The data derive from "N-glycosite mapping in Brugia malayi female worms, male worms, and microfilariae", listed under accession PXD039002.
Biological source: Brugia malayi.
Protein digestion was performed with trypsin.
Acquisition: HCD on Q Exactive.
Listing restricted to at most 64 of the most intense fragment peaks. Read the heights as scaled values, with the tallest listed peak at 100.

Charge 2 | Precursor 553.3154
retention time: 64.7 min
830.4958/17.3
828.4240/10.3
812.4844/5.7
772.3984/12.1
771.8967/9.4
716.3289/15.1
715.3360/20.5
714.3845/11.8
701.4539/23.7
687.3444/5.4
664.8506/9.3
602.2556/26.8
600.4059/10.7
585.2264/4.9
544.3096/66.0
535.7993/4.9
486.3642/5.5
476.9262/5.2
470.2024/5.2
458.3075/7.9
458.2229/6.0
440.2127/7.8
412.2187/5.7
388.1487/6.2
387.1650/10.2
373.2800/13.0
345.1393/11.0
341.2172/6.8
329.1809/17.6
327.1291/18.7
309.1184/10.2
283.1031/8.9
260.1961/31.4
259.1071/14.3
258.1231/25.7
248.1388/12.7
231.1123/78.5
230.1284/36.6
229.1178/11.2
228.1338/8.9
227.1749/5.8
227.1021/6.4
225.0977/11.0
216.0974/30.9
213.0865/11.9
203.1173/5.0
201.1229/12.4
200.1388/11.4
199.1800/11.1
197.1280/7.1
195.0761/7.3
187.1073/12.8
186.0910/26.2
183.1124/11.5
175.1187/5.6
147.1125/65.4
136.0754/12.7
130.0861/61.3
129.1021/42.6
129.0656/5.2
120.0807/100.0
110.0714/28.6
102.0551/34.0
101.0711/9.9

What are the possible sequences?
  QFETNLIIK (confident)

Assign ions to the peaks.
101.0711 a1 | 102.0551 E immonium | 120.0807 F immonium | 129.1021 y1-H2O | 130.0861 y1-NH3 | 147.1125 y1 | 199.1800 int. LI-CO | 200.1388 int. NL-CO | 216.0974 int. TN | 227.1749 int. LI | 228.1338 int. NL | 248.1388 a2 | 258.1231 b2-H2O | 259.1071 b2-NH3 | 260.1961 y2 | 327.1291 int. ETN-H2O | 329.1809 int. TNL | 341.2172 int. NLI | 345.1393 int. ETN | 373.2800 y3 | 387.1650 b3-H2O | 388.1487 b3-NH3 | 458.2229 int. ETNL | 486.3642 y4 | 544.3096 parent-H2O²⁺ | 600.4059 y5 | 602.2556 b5-H2O | 701.4539 y6 | 715.3360 b6-H2O | 716.3289 b6-NH3 | 812.4844 y7-H2O | 828.4240 b7-H2O | 830.4958 y7

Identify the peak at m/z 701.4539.
m/z 701.4539, ion y6, the last 6 residues (TNLIIK), charge 1+.

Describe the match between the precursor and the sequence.
We calculate m/z 553.3162, so the error is -1.5 ppm.

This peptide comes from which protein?
C6 domain-containing protein (Bm17992, A0A4E9EWA4), residues 36 to 44.

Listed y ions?
y1, y2, y3, y4, y5, y6 and y7.